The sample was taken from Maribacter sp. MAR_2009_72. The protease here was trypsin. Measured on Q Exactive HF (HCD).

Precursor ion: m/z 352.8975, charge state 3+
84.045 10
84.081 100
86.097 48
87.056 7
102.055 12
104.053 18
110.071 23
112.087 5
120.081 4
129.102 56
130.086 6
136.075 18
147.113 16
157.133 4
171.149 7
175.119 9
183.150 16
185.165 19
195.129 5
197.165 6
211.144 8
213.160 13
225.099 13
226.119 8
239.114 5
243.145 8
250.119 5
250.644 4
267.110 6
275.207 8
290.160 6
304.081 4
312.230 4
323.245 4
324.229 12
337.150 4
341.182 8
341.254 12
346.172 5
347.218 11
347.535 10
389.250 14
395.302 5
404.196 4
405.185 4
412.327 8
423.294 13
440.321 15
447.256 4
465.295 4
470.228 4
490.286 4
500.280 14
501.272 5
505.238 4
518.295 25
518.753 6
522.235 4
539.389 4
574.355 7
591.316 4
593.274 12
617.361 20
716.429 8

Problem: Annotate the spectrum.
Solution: 84.08 [K-NH3 immonium], 129.10 [y1-H2O], 86.10 [L/I immonium], 518.30 [y4], 617.36 [y5], 147.11 [y1], 440.32 [b4], 500.28 [y4-H2O], 389.25 [y3], 423.29 [b4-NH3], 324.23 [b3-NH3], 102.06 [E immonium], 341.25 [b3], 347.22 [precursor-NH3^3+], 84.05 [E-H2O immonium], 275.21 [y2], 211.14 [b2-NH3], 716.43 [y6], 412.33 [a4], 87.06 [N immonium], 130.09 [y1-NH3], 195.13 [y3^2+], 323.25 [b3-H2O], 539.39 [b5], 312.23 [int(VLV)], 250.64 [y4-H2O^2+]

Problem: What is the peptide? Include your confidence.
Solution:
  KVLVVENKK (firm, 99%)

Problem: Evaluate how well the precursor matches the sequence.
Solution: The calculated m/z equals 352.8974; accordingly, the error equals +0.4 ppm.

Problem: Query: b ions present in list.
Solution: b3, b4 and b5.